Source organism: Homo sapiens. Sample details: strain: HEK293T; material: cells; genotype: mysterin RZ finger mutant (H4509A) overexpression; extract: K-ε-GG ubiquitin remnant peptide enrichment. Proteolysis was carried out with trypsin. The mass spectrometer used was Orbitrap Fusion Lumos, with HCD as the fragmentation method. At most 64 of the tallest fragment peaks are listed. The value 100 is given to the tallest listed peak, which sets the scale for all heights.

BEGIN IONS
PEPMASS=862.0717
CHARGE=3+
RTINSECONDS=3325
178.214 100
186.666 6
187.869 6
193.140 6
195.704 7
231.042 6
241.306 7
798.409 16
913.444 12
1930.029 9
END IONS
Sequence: TNTPK[GG]AISEEEEEVDPNTQNPK
P(correct): 0.60
Alternative assignments: another sequence or form, probability 0.40
Interpreted peaks: y7 (798.41) | y8 (913.44)